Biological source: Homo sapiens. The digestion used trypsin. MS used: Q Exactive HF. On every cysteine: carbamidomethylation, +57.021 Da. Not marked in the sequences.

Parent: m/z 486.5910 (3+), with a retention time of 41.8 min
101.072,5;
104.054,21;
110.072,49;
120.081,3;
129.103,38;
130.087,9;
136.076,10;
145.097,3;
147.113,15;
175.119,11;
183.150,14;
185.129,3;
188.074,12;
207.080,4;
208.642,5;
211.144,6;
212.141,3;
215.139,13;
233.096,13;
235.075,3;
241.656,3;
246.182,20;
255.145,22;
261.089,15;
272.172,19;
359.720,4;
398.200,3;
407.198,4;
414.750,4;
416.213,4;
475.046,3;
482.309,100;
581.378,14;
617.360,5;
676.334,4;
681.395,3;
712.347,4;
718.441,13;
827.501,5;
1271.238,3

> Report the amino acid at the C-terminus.
R = arginine.

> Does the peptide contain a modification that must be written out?
Yes. What should be reported: oxidation on M1.

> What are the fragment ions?
175.12  y1 +R
272.17  y2 +P
482.31  y4 +PI
241.66  y4++
581.38  y5 +V
718.44  y6 +H
359.72  y6++
235.08  b2 +M[Oxidation]S
255.15  y2-NH3
676.33  b6-CH4SO
207.08  a2
183.15  internal-PI-CO
211.14  internal-PI
215.14  internal-TL
101.07  Q immonium
104.05  M immonium
110.07  H immonium
136.08  Y immonium

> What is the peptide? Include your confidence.
- M[Oxidation]SYTLQHVPIPR - confident

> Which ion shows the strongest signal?
At m/z 482.309: y4, corresponding to the last 4 residues (PIPR), charge 1+.